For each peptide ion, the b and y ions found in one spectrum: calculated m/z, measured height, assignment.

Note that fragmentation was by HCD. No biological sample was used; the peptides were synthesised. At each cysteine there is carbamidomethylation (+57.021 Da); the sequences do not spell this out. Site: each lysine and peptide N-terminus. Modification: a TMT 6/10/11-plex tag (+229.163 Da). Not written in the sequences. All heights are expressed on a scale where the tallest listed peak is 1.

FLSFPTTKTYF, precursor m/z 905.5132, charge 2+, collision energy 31
166.086,0.01 <y1>
377.239,0.41 <b1>
490.323,0.31 <b2>
543.805,0.02 <y7^2+>
577.355,0.43 <b3>
690.918,0.23 <b8^2+>
724.423,0.44 <b4>
741.442,0.33 <b9^2+>
787.455,0.10 <y4>
821.476,0.02 <b5>
822.974,0.35 <b10^2+>
888.503,0.11 <y5>
922.524,0.07 <b6>
989.551,0.06 <y6>
1023.571,0.04 <b7>
1086.603,1.00 <y7>
1233.672,0.25 <y8>
1320.704,0.37 <y9>
1433.788,0.27 <y10>

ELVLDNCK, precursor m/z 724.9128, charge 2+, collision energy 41
359.213,1.00 <b1>
376.276,0.21 <y1>
472.297,0.82 <b2>
536.306,0.17 <y2>
571.365,0.53 <b3>
650.349,0.41 <y3>
684.449,0.15 <b4>
765.376,0.19 <y4>
799.476,0.31 <b5>
878.460,0.20 <y5>
913.519,0.05 <b6>
977.529,0.07 <y6>
1073.550,0.02 <b7>
1090.613,0.08 <y7>

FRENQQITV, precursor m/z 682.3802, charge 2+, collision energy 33
118.086,0.02 <y1>
219.134,0.23 <y2>
332.218,0.01 <y3>
377.239,0.02 <b1>
388.716,0.06 <b4^2+>
452.746,0.13 <b5^2+>
516.775,1.00 <b6^2+>
533.340,0.01 <b2>
573.317,0.78 <b7^2+>
623.841,0.60 <b8^2+>
662.382,0.03 <b3>
776.425,0.03 <b4>
904.484,0.04 <b5>
987.522,0.02 <y8>
1032.542,0.13 <b6>
1145.626,0.10 <b7>
1246.674,0.01 <b8>

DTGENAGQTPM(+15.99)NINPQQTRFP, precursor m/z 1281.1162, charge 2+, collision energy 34
263.139,0.05 <y2>
345.197,0.53 <b1>
419.240,0.14 <y3>
446.245,0.14 <b2>
503.266,0.14 <b3>
520.288,0.22 <y4>
632.309,0.41 <b4>
648.346,0.15 <y5>
746.352,0.44 <b5>
776.405,0.08 <y6>
817.389,0.39 <b6>
873.458,1.00 <y7>
874.410,0.39 <b7>
987.501,0.53 <y8>
1002.469,0.71 <b8>
1100.585,0.14 <y9>
1103.517,0.68 <b9>
1150.050,0.07 <b19^2+>
1200.569,0.14 <b10>
1214.628,0.12 <y10>
1223.585,0.08 <b20^2+>
1458.716,0.19 <y12>
1559.763,0.07 <y13>
1688.775,0.07 <b14>

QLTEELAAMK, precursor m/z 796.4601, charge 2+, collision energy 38
358.229,1.00 <b1>
376.276,0.61 <y1>
471.313,0.46 <b2>
507.316,0.39 <y2>
572.361,0.22 <b3>
578.353,0.37 <y3>
649.390,0.36 <y4>
701.403,0.24 <b4>
762.474,0.23 <y5>
830.446,0.45 <b5>
891.517,0.15 <y6>
943.530,0.28 <b6>
1014.567,0.26 <b7>
1020.560,0.10 <y7>
1085.604,0.18 <b8>
1121.607,0.16 <y8>
1216.645,0.06 <b9>
1234.691,0.14 <y9>

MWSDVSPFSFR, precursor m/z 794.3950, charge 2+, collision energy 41
175.119,0.34 <y1>
322.187,0.08 <y2>
361.211,0.45 <b1>
409.219,0.06 <y3>
547.290,0.15 <b2>
556.288,0.02 <y4>
634.322,0.11 <b3>
653.341,0.22 <y5>
740.373,0.16 <y6>
749.349,1.00 <b4>
839.441,0.85 <y7>
848.417,0.29 <b5>
935.449,0.41 <b6>
954.468,0.10 <y8>
1032.502,0.02 <b7>
1041.500,0.24 <y9>
1179.571,0.03 <b8>
1227.579,0.29 <y10>
1266.603,0.02 <b9>

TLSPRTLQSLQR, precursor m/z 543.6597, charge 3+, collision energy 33
175.119,1.00 <y1>
303.178,0.09 <y2>
316.180,0.03 <y5^2+>
331.218,0.12 <b1>
392.748,0.44 <b5^2+>
416.262,0.09 <y3>
443.271,0.10 <b6^2+>
444.302,0.18 <b2>
499.813,0.11 <b7^2+>
503.294,0.34 <y4>
531.334,0.63 <b3>
549.823,0.20 <y9^2+>
563.843,0.35 <b8^2+>
593.339,0.21 <y10^2+>
607.359,0.69 <b9^2+>
631.352,0.40 <y5>
663.901,0.75 <b10^2+>
727.930,0.86 <b11^2+>
744.436,0.19 <y6>
845.484,0.25 <y7>

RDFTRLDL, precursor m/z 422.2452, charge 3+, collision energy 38
132.102,0.40 <y1>
193.639,0.43 <b1^2+>
247.129,0.24 <y2>
251.153,1.00 <b2^2+>
309.184,0.04 <y5^2+>
324.687,0.12 <b3^2+>
386.271,0.12 <b1>
453.261,0.12 <b5^2+>
501.298,0.37 <b2>
509.803,0.10 <b6^2+>
516.314,0.10 <y4>
617.362,0.32 <y5>
749.414,0.06 <b4>
764.430,0.25 <y6>
879.457,0.13 <y7>

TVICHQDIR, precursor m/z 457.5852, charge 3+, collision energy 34
175.119,0.14 <y1>
288.203,1.00 <y2>
331.218,0.09 <b1>
334.677,0.11 <y5^2+>
403.230,0.13 <y3>
414.693,0.05 <y6^2+>
420.734,0.07 <b5^2+>
430.286,0.46 <b2>
484.763,0.10 <b6^2+>
531.289,0.30 <y4>
542.276,0.50 <b7^2+>
543.370,0.44 <b3>
598.818,0.01 <b8^2+>
668.347,0.23 <y5>
703.401,0.29 <b4>
828.378,0.08 <y6>
840.460,0.03 <b5>
941.462,0.01 <y7>

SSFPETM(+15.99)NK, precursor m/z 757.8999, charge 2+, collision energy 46
317.202,0.56 <b1>
376.276,0.17 <y1>
404.234,1.00 <b2>
490.319,0.22 <y2>
551.303,0.65 <b3>
648.355,0.07 <b4>
777.398,0.16 <b5>
878.446,0.07 <b6>

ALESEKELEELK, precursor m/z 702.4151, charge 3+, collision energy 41
301.207,1.00 <b1>
376.276,0.95 <y1>
414.291,0.58 <b2>
489.360,0.68 <y2>
543.334,0.67 <b3>
558.837,0.24 <b6^2+>
618.402,0.54 <y3>
623.358,0.61 <b7^2+>
630.366,0.26 <b4>
673.918,0.24 <y7^2+>
679.900,0.28 <b8^2+>
738.440,0.06 <y8^2+>
744.422,0.58 <b9^2+>
747.445,0.46 <y4>
759.409,0.35 <b5>
781.956,0.25 <y9^2+>
808.943,0.64 <b10^2+>
846.477,0.19 <y10^2+>
860.529,0.47 <y5>
865.485,0.18 <b11^2+>
903.019,0.21 <y11^2+>
989.572,0.34 <y6>
1116.667,0.05 <b6>
1245.709,0.07 <b7>
1358.793,0.03 <b8>
1487.836,0.05 <b9>

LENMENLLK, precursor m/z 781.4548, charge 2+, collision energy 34
343.254,0.48 <b1>
376.276,1.00 <y1>
472.297,0.57 <b2>
489.360,0.42 <y2>
586.340,0.29 <b3>
602.444,0.21 <y3>
716.487,0.37 <y4>
717.380,0.23 <b4>
845.529,0.27 <y5>
846.423,0.35 <b5>
960.466,0.36 <b6>
976.570,0.18 <y6>
1073.550,0.44 <b7>
1090.613,0.31 <y7>
1186.634,0.39 <b8>
1219.655,0.29 <y8>